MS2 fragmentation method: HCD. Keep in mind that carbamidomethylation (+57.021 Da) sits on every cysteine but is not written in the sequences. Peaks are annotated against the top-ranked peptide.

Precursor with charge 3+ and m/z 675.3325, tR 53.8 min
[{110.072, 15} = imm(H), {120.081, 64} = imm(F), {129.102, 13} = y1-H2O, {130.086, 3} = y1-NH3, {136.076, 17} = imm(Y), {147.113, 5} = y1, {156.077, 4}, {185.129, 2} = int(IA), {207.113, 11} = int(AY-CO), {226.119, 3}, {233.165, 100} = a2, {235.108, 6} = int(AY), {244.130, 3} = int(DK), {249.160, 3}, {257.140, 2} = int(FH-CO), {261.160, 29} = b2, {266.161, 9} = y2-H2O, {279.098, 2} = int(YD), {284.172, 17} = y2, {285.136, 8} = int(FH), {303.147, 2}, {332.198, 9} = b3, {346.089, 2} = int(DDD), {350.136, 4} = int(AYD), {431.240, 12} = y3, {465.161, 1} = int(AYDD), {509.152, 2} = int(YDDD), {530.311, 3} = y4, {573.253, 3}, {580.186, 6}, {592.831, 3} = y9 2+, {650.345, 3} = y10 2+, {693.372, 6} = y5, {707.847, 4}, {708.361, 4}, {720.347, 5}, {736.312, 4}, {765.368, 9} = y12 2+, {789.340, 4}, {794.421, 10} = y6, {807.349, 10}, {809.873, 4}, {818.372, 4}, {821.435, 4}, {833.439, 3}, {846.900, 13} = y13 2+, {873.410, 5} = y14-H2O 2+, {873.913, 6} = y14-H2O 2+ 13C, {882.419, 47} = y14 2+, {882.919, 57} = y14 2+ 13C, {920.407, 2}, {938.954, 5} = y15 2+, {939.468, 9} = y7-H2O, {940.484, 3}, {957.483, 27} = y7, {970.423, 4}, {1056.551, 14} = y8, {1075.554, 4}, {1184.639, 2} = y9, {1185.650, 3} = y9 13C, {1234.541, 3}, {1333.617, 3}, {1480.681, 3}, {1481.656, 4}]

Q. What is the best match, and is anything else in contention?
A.
#1 FIAYDDDKVYTYVFHK | 0.99

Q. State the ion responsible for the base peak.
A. m/z 233.165 is due to a2, that is, the first 2 residues (FI), charge 1+, minus CO.

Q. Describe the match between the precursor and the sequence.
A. Expected m/z 675.3315; deviation +1.5 ppm.

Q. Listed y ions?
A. y1, y2, y3, y4, y5, y6, y7, y8, y9, y10, y12, y13, y14 and y15.

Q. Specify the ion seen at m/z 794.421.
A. The ion y6 gives the peak at m/z 794.421; it corresponds to the last 6 residues (TYVFHK), charge 1+.